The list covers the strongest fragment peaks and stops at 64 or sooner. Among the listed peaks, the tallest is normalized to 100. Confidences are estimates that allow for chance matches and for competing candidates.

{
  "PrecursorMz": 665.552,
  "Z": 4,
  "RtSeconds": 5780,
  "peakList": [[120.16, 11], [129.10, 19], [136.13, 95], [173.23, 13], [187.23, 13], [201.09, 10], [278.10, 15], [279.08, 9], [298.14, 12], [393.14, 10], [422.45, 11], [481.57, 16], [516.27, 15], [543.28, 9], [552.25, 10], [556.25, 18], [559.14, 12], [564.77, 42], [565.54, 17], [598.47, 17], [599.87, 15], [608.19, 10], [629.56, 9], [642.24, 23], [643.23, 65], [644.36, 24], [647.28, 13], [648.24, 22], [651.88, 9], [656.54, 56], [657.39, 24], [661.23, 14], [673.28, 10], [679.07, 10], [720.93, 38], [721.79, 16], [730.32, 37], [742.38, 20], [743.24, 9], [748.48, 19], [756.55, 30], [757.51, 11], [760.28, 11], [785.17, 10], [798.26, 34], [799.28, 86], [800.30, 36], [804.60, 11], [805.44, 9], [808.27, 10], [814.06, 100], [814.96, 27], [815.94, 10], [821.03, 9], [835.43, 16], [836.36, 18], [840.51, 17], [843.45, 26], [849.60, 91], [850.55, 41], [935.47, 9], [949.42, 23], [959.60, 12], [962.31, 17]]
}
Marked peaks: 278.10 [y2 +MK]; 393.14 [y3 +N[+0.9840]]; 556.25 [y4 +Y]; 643.23 [y5 +S]; 742.38 [y6 +V]; 799.28 [y7 +G]; 962.31 [y8 +Y]; 516.27 [b5]; 808.27 [b7 +YE]; 599.87 [b10(2+) +KDF]; 656.54 [b11(2+) +L]; 720.93 [b12(2+) +E]; 814.06 [b14(2+) +AD]; 849.60 [b15(2+) +A]; 959.60 [b17(2+) +YG]; 129.10 [y1-H2O]; 756.55 [b13(2+) or b20(3+)]; 120.16 [imm. F]; 136.13 [imm. Y]; 644.36 [y5 M+1]; 743.24 [y6 M+1]; 800.30 [y7 M+1]
Rank 1: KDSGQYEKDFLEADAYGVSYN[+0.9840]MK (95%)
Modifications: deamidation on N21
Elemental formula: C117H171N27O42S
Monoisotopic mass: 2658.1796 Da
Explained intensity: 53%
Backbone bonds with an ion: 13 of 22
Measured neutral mass: 2658.179 Da

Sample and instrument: The digestion used trypsin. Frag. method: HCD. Low-resolution MS/MS; allow 0.5 m/z on fragment masses.